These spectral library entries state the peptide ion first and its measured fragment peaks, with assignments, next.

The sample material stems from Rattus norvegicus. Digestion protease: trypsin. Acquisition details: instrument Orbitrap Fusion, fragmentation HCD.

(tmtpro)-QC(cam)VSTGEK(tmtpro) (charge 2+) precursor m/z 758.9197
pic 173.498 intensité 94
pic 175.119 intensité 24
pic 230.170 intensité 57
pic 232.177 intensité 10
pic 233.180 intensité 37
pic 305.214 intensité 31 "cleaved tag"
pic 366.988 intensité 14
pic 388.288 intensité 18
pic 405.277 intensité 21 "a(1)"
pic 406.261 intensité 40
pic 410.212 intensité 11
pic 420.242 intensité 12
pic 433.272 intensité 63 "b(1)"
pic 451.320 intensité 60 "y(1)"
pic 459.763 intensité 33
pic 508.290 intensité 45
pic 565.309 intensité 11 "a(2)"
pic 580.363 intensité 14 "y(2)"
pic 589.303 intensité 13
pic 593.304 intensité 43 "b(2)"
pic 615.356 intensité 38
pic 631.390 intensité 11
pic 637.383 intensité 30 "y(3)"
pic 637.837 intensité 15
pic 645.847 intensité 94
pic 646.349 intensité 999
pic 658.362 intensité 11
pic 662.901 intensité 39
pic 664.376 intensité 34 "a(3)"
pic 672.364 intensité 11
pic 677.345 intensité 12
pic 692.371 intensité 46 "b(3)"
pic 710.918 intensité 24
pic 726.915 intensité 29
pic 727.416 intensité 33
pic 738.431 intensité 20 "y(4)"
pic 748.380 intensité 10
pic 779.402 intensité 20 "b(4)"
pic 787.406 intensité 13
pic 821.470 intensité 15
pic 825.463 intensité 56 "y(5)"
pic 880.451 intensité 13 "b(5)"
pic 904.381 intensité 10
pic 924.531 intensité 14 "y(6)"
pic 1005.008 intensité 10
pic 1015.574 intensité 31
pic 1038.517 intensité 12 "a(7)"
pic 1062.529 intensité 12
pic 1066.513 intensité 24 "b(7)"
pic 1084.562 intensité 21 "y(7)"
pic 1130.558 intensité 20
pic 1131.555 intensité 35
pic 1135.571 intensité 28
pic 1136.571 intensité 34
pic 1293.688 intensité 12
pic 1297.714 intensité 15
pic 1344.689 intensité 10
pic 1355.687 intensité 25
pic 1356.586 intensité 11
pic 1356.691 intensité 41
pic 1359.699 intensité 37
pic 1360.704 intensité 46
pic 1361.709 intensité 54
Estimated confidence: confident

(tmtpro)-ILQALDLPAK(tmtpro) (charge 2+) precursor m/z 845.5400
pic 120.081 intensité 40
pic 136.076 intensité 28
pic 169.134 intensité 16
pic 173.150 intensité 17
pic 173.499 intensité 116
pic 175.119 intensité 38
pic 179.170 intensité 16
pic 230.170 intensité 206
pic 232.177 intensité 50
pic 233.180 intensité 73
pic 242.150 intensité 41 "int LQ"
pic 300.155 intensité 18 "int ALD"
pic 304.211 intensité 16
pic 304.230 intensité 30
pic 305.214 intensité 330 "cleaved tag"
pic 313.187 intensité 50 "int LQA"
pic 323.225 intensité 35
pic 348.256 intensité 27
pic 388.288 intensité 64
pic 390.247 intensité 26
pic 390.303 intensité 336 "a(1)"
pic 404.283 intensité 17
pic 417.295 intensité 21
pic 418.298 intensité 702 "b(1)"
pic 428.214 intensité 18 "int QALD"
pic 451.320 intensité 394 "y(1)"
pic 459.271 intensité 29
pic 464.293 intensité 21
pic 503.389 intensité 21 "a(2)"
pic 522.357 intensité 52 "y(2)"
pic 531.382 intensité 341 "b(2)"
pic 541.298 intensité 34
pic 548.373 intensité 29
pic 548.410 intensité 28
pic 550.388 intensité 41
pic 601.399 intensité 17 "y(3)-H2O"
pic 618.408 intensité 31
pic 619.409 intensité 999 "y(3)"
pic 631.446 intensité 56 "a(3)"
pic 659.441 intensité 361 "b(3)"
pic 702.484 intensité 39 "a(4)"
pic 730.478 intensité 261 "b(4)"
pic 732.494 intensité 349 "y(4)"
pic 735.346 intensité 17
pic 815.568 intensité 21 "a(5)"
pic 837.033 intensité 25 "parent-NH3²⁺"
pic 843.562 intensité 132 "b(5)"
pic 847.521 intensité 96 "y(5)"
pic 848.430 intensité 24
pic 941.562 intensité 17 "b(6)-NH3"
pic 957.588 intensité 17
pic 958.589 intensité 604 "b(6)"
pic 970.591 intensité 16
pic 1031.642 intensité 83 "y(7)"
pic 1043.679 intensité 29 "a(7)"
pic 1071.673 intensité 220 "b(7)"
pic 1142.676 intensité 18 "y(8)-NH3"
pic 1159.700 intensité 28 "y(8)"
pic 1272.784 intensité 71 "y(9)"
pic 1528.938 intensité 23
pic 1529.939 intensité 66
pic 1532.953 intensité 32
pic 1533.954 intensité 54
pic 1534.958 intensité 69
Estimated confidence: confident

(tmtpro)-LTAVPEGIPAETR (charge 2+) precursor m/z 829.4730
pic 141.102 intensité 54 "int PA-CO"
pic 158.092 intensité 64 "y(1)-NH3"
pic 169.097 intensité 94 "int PA"
pic 173.498 intensité 143
pic 175.119 intensité 345 "y(1)"
pic 227.103 intensité 52 "int PE"
pic 230.170 intensité 322
pic 232.177 intensité 66
pic 233.180 intensité 139
pic 259.140 intensité 100 "y(2)-NH3"
pic 276.166 intensité 843 "y(2)"
pic 284.124 intensité 145 "int PEG"
pic 298.140 intensité 117 "int PAE"
pic 304.230 intensité 59
pic 305.214 intensité 454 "cleaved tag"
pic 323.225 intensité 86
pic 369.213 intensité 136 "int TAVP"
pic 381.177 intensité 62
pic 388.288 intensité 56
pic 390.303 intensité 395 "a(1)"
pic 397.208 intensité 98 "int AVPE"
pic 399.187 intensité 72 "int PAET"
pic 418.298 intensité 864 "b(1)"
pic 434.257 intensité 58
pic 451.320 intensité 189
pic 501.336 intensité 55 "b(2)-H2O"
pic 513.266 intensité 102
pic 519.346 intensité 393 "b(2)"
pic 533.326 intensité 77
pic 546.357 intensité 71
pic 556.272 intensité 439 "y(5)-NH3"
pic 562.388 intensité 121 "a(3)"
pic 572.372 intensité 144 "b(3)-H2O"
pic 573.299 intensité 375 "y(5)"
pic 590.383 intensité 806 "b(3)"
pic 636.400 intensité 130
pic 661.457 intensité 169 "a(4)"
pic 689.451 intensité 978 "b(4)"
pic 694.341 intensité 52
pic 743.404 intensité 581 "y(7)"
pic 751.427 intensité 53
pic 793.408 intensité 60
pic 794.410 intensité 82
pic 807.462 intensité 58
pic 820.468 intensité 59 "parent-H2O²⁺"
pic 952.473 intensité 113 "y(9)-NH3"
pic 969.500 intensité 999 "y(9)"
pic 972.568 intensité 154 "b(7)"
pic 1022.522 intensité 70
pic 1068.567 intensité 197 "y(10)"
pic 1085.653 intensité 96 "b(8)"
pic 1139.605 intensité 213 "y(11)"
pic 1240.652 intensité 396 "y(12)"
pic 1353.738 intensité 80
pic 1428.783 intensité 96
pic 1479.787 intensité 88
pic 1483.796 intensité 53
pic 1484.802 intensité 57
pic 1485.803 intensité 79
pic 1496.806 intensité 202
pic 1497.806 intensité 573
pic 1500.817 intensité 398
pic 1501.820 intensité 451
pic 1502.823 intensité 560
Estimated confidence: confident

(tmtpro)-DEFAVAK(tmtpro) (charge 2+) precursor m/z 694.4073
pic 120.081 intensité 211 "F immonium"
pic 156.077 intensité 52
pic 159.077 intensité 62
pic 173.150 intensité 60
pic 173.500 intensité 362
pic 175.119 intensité 132
pic 176.160 intensité 55
pic 179.170 intensité 62
pic 228.155 intensité 65
pic 230.170 intensité 485
pic 232.177 intensité 128
pic 233.180 intensité 225
pic 305.214 intensité 394 "cleaved tag"
pic 322.241 intensité 81
pic 323.225 intensité 239
pic 369.224 intensité 52
pic 388.288 intensité 130
pic 420.241 intensité 596 "b(1)"
pic 451.320 intensité 999 "y(1)"
pic 482.308 intensité 70
pic 519.309 intensité 52
pic 521.289 intensité 108 "a(2)"
pic 522.357 intensité 601 "y(2)"
pic 535.268 intensité 188
pic 549.283 intensité 351 "b(2)"
pic 564.404 intensité 133
pic 583.320 intensité 50
pic 600.347 intensité 55
pic 618.378 intensité 56
pic 621.425 intensité 268 "y(3)"
pic 651.437 intensité 50
pic 668.357 intensité 145 "a(3)"
pic 676.406 intensité 65
pic 688.276 intensité 59
pic 692.463 intensité 144 "y(4)"
pic 696.352 intensité 402 "b(3)"
pic 696.385 intensité 51
pic 707.316 intensité 111
pic 717.445 intensité 79
pic 739.396 intensité 75 "a(4)"
pic 767.389 intensité 619 "b(4)"
pic 770.452 intensité 62
pic 778.353 intensité 46
pic 788.483 intensité 88
pic 824.373 intensité 99
pic 838.462 intensité 67 "a(5)"
pic 839.530 intensité 103 "y(5)"
pic 851.338 intensité 51
pic 853.511 intensité 58
pic 866.457 intensité 447 "b(5)"
pic 869.518 intensité 53
pic 892.397 intensité 78
pic 893.399 intensité 108
pic 937.449 intensité 50
pic 937.495 intensité 170 "b(6)"
pic 955.503 intensité 60
pic 968.585 intensité 183
pic 1083.605 intensité 71
pic 1158.654 intensité 59
pic 1226.674 intensité 185
pic 1227.676 intensité 363
pic 1230.686 intensité 172
pic 1231.690 intensité 329
pic 1232.690 intensité 363
Estimated confidence: confident